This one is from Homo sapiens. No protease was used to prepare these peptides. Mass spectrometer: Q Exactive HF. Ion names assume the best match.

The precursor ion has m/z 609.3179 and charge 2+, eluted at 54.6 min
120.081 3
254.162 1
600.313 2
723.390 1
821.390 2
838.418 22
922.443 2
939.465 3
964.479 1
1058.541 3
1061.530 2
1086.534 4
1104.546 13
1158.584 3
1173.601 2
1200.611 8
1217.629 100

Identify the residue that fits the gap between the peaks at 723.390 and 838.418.
The interval measures 115.028 and matches aspartate (D), residue mass 115.027.

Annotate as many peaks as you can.
120.081 imm F, 254.162 b2, 600.313 precursor-H2O++, 723.390 b6, 821.390 b7-NH3, 838.418 b7, 922.443 b8-NH3, 939.465 b8, 964.479 y8, 1058.541 a9, 1061.530 y9, 1086.534 b9, 1217.629 precursor

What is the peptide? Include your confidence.
RPRPSEDTFL
Confidence: 99%
Competing matches: none found

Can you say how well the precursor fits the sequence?
The calculated m/z equals 609.3173; accordingly, the error equals +1.0 ppm.

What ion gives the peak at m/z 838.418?
m/z 838.418 is due to b7, that is, the first 7 residues (RPRPSED), charge 1+.

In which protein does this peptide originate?
Protein phosphatase 1 regulatory subunit 35 (PPP1R35, Q8TAP8), residues 234 to 243.